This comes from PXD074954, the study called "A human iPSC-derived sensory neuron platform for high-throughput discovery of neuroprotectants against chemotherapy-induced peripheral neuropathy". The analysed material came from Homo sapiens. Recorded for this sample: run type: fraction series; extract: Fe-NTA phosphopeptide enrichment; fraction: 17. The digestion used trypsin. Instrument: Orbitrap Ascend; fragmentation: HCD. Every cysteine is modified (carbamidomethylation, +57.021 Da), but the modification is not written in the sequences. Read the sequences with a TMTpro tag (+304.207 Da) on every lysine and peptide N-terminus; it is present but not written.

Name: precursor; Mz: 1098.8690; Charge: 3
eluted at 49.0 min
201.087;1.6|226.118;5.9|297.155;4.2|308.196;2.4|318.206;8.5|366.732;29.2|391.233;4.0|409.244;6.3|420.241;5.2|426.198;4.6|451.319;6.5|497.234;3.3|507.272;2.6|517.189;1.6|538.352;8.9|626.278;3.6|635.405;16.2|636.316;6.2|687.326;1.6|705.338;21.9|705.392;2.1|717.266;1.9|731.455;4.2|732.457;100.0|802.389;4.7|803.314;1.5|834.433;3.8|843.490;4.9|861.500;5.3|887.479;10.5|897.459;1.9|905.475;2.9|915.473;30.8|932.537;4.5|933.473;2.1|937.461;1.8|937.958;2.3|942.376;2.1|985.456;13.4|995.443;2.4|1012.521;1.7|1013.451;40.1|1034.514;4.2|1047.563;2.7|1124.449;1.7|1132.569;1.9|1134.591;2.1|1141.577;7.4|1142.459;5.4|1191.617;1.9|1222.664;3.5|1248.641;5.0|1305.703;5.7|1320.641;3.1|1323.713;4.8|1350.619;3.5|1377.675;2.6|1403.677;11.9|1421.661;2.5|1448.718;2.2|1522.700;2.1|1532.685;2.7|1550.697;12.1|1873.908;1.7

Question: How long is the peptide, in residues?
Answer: It contains 26 residues.

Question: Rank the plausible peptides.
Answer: DSES[+79.9663]PLPPLTPQAEAEGGSDAEPPSK
P(correct): 0.99

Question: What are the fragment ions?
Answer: 201.087 int(AE); 226.118 int(PQ); 297.155 int(PQA); 308.196 int(PLP); 318.206 y3++; 366.732 y4++; 409.244 int(PPLT); 420.241 b1; 426.198 int(PQAE); 451.319 y1; 497.234 int(PQAEA); 507.272 b2; 538.352 y2; 626.278 int(PQAEAE); 635.405 y3; 636.316 b3; 705.338 b4-H3PO4; 732.457 y4; 802.389 b5-H3PO4; 803.314 b4; 843.490 y5-H2O; 861.500 y5; 915.473 b6-H3PO4; 932.537 y6; 937.461 y16++; 937.958 y16++ isotope; 985.456 a6; 995.443 b6-H2O; 1012.521 b7-H3PO4; 1013.451 b6; 1047.563 y7; 1132.569 y20-H2O++; 1134.591 y8; 1141.577 y20++; 1191.617 y9; 1222.664 b9-H3PO4; 1248.641 y10; 1320.641 b9; 1323.713 b10-H3PO4; 1377.675 y11; 1403.677 b10-H2O; 1448.718 y12; 1873.908 y16

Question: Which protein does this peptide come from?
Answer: Beta-taxilin (TXLNB, Q8N3L3), residues 551 to 576.

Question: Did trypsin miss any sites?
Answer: Missed cleavages: none.